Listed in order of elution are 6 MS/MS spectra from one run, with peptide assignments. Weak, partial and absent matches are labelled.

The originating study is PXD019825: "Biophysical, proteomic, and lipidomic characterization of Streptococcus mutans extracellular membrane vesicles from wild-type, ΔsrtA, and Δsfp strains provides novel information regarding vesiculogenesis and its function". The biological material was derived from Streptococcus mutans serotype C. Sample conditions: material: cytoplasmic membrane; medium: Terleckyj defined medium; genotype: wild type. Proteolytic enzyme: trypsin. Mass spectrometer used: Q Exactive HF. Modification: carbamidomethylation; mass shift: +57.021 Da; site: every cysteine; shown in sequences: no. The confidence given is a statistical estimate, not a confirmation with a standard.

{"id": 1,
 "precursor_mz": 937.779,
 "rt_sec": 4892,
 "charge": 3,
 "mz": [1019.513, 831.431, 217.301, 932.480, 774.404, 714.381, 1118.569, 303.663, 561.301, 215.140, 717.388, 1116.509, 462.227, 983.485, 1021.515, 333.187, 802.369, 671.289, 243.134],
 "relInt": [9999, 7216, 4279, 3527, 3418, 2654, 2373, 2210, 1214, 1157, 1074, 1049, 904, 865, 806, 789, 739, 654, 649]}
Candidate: none found
Neutral mass: 2810.315 Da
Seems to contain ions of: EIESETLSNLADSDSTVSTGGGVVESAR, charge 3, m/z 937.45; its peaks: b2 243.134, y3 333.187, y4 462.227, y5 561.301, y7 717.388, y9 831.431, y10 932.480, y11 1019.513

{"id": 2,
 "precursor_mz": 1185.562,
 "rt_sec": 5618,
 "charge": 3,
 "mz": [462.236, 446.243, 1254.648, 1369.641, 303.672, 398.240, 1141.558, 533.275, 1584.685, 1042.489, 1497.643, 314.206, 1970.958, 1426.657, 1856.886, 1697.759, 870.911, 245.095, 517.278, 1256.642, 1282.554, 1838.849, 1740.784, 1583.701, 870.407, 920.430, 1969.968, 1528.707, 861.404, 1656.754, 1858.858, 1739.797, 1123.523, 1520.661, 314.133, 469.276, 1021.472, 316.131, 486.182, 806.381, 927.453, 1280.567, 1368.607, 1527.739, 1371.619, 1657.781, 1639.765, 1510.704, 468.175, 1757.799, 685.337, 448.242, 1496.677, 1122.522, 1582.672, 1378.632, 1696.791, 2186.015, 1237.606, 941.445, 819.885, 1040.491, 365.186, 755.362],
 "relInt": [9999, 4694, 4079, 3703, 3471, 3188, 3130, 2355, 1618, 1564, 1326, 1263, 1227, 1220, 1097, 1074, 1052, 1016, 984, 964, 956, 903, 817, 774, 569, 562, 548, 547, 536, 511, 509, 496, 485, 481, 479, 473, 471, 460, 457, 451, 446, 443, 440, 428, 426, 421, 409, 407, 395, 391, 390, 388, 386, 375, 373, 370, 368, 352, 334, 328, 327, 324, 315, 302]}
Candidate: unassigned
Neutral mass: 3553.664 Da
Seems to contain ions of: TIVFNTNHDVLDGTETVISGASCTTNCLAPM(+15.99)AK, charge 3, m/z 1185.23; its peaks: b3 314.206, y3 365.186, y4 462.236, y5 533.275, y8 920.430, b9 1042.489, y10 1122.522, b10 1141.558, b11 1254.648, y11 1282.554, y14 1497.643, b14 1527.739, y15 1584.685, y16 1697.759

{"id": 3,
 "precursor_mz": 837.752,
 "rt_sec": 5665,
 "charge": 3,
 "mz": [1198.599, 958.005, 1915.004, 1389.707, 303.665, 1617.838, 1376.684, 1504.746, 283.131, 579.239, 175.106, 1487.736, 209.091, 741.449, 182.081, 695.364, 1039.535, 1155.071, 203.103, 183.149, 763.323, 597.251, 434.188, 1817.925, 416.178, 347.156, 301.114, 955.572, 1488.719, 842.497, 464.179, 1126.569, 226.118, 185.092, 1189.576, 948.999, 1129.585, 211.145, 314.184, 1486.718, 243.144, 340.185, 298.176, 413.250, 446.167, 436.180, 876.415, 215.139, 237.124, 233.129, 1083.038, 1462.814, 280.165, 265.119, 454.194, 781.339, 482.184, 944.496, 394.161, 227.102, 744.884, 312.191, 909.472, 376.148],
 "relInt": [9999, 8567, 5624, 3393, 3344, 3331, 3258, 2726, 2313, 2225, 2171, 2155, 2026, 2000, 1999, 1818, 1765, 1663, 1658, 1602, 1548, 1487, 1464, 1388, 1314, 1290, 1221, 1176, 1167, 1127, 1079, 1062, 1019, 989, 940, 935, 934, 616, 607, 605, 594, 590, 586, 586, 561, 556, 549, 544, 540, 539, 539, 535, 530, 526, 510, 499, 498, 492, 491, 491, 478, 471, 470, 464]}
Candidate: no peptide assigned
Neutral mass: 2510.234 Da

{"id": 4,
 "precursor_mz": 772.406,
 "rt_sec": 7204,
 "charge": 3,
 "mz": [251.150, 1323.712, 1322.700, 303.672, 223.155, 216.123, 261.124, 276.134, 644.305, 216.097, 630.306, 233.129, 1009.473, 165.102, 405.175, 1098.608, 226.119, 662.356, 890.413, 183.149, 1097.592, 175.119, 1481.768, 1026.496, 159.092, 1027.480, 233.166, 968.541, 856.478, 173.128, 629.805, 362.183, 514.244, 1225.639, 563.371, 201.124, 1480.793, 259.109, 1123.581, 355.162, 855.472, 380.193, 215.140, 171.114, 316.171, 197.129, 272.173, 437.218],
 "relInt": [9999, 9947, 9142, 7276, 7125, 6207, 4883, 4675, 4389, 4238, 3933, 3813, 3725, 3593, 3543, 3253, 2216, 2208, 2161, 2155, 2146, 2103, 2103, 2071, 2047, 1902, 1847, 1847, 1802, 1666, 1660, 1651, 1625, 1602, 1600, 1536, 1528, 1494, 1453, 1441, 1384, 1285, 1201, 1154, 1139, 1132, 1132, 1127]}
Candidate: no reliable match
Neutral mass: 2314.196 Da

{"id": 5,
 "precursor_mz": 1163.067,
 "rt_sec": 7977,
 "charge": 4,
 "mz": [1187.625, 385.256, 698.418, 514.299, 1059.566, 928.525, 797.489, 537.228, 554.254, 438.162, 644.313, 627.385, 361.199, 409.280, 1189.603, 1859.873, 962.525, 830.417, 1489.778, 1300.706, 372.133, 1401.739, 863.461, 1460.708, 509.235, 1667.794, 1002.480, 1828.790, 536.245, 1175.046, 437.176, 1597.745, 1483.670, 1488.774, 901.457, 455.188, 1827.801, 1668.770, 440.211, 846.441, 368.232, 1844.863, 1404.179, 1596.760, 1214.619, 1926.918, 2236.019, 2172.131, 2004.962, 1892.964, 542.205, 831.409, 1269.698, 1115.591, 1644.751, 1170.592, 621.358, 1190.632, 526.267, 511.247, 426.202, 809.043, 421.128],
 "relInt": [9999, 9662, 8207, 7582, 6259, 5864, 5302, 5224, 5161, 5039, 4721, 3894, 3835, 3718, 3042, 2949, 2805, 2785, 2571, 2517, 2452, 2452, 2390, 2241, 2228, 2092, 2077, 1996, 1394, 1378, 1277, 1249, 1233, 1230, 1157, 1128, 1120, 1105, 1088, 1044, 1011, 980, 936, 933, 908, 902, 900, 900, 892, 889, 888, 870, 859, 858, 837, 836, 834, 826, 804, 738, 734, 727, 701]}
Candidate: not identified
Neutral mass: 4648.239 Da

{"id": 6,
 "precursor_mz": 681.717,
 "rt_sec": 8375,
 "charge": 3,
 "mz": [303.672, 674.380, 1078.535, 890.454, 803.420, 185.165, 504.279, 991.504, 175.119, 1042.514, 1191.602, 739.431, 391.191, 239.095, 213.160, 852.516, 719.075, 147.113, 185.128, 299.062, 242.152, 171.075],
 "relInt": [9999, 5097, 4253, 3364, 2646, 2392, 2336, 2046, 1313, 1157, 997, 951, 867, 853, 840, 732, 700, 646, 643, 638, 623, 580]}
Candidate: none found
Neutral mass: 2042.129 Da